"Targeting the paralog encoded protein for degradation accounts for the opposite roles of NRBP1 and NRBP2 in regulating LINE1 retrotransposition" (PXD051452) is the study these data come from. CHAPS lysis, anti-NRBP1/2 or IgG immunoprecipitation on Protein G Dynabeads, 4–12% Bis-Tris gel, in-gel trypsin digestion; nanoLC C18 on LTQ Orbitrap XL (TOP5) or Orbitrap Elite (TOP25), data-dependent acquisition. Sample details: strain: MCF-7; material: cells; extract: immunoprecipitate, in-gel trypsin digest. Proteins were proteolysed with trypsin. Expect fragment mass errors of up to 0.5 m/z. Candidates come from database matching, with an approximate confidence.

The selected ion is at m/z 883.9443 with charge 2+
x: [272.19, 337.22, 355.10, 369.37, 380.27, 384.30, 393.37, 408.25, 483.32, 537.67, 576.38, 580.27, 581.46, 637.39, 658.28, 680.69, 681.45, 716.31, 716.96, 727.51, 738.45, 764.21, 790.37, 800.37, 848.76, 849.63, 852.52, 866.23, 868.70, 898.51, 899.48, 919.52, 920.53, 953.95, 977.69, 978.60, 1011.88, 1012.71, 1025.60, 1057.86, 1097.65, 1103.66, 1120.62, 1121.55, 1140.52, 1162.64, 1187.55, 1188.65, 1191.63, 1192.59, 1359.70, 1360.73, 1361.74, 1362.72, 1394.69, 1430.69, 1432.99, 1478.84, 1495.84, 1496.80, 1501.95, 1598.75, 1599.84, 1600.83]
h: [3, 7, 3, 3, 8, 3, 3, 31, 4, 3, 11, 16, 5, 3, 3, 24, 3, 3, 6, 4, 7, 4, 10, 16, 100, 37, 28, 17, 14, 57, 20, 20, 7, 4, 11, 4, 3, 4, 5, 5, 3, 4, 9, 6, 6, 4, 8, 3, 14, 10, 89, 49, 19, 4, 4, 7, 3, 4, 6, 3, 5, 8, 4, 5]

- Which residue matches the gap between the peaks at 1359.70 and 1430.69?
  Delta = 70.99; match: alanine (A) (residue mass 71.04).

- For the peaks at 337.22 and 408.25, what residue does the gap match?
  Difference 71.03, in line with alanine (A) (residue mass 71.04).

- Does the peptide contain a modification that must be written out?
  Modified: yes (methylation on E9).

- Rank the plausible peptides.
    APPAAPAAE(me)EPGNPGGPPR, 0.90

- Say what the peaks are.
  y18^2: 848.76
y14: 1359.70
y14 M+1: 1360.73
b5: 408.25
y14^2: 680.69
b10: 919.52
y6: 580.27
y17^2: 800.37
y12: 1191.63
b7: 576.38
y10: 977.69
y12 M+1: 1192.59
b9: 790.37
y11: 1120.62
y17: 1598.75
a5: 380.27
b13: 1187.55
y15: 1430.69
b10 M+1: 920.53
b4: 337.22
y11 M+1: 1121.55
b17: 1495.84
y6 M+1: 581.46
y10 M+1: 978.60
b17-NH3: 1478.84
y17 M+1: 1599.84
y5: 483.32
b13 M+1: 1188.65
y3: 369.37
y2: 272.19
b17 M+1: 1496.80